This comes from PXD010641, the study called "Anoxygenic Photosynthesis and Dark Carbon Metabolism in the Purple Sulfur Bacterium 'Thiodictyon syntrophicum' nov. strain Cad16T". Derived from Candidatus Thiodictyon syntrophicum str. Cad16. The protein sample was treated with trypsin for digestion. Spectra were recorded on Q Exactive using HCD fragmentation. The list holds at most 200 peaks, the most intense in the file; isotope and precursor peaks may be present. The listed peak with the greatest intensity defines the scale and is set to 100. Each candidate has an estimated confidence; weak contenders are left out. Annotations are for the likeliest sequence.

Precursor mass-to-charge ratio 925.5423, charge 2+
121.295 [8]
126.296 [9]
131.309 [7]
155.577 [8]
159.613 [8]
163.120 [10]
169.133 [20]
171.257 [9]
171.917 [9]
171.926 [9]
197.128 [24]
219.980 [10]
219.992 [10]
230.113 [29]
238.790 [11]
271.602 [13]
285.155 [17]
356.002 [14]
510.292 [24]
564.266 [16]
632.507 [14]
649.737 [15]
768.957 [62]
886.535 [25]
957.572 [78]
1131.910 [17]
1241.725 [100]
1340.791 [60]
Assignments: 886.535: y8 | 957.572: y9 +A | 1241.725: y12 +GQV | 1340.791: y13 +V | 768.957: y15 2+ +PV | 510.292: b5 | 169.133: int(VP-CO) | 197.128: int(VP) | 285.155: int(VGQ)
ID: VDVPVVGQVASVLAELVR
How sure: fairly confident, 90%
Next best: none close
PTMs: none
Elemental formula: C83H144N22O25
Calculated mass: 1849.0673 Da
Mass error: +1.5 ppm
Matched intensity: 65%
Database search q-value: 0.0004
Precursor neutral mass: 1849.070 Da
Order taken from the database: V1-V3, P4-V5, G7-V9, S11-R18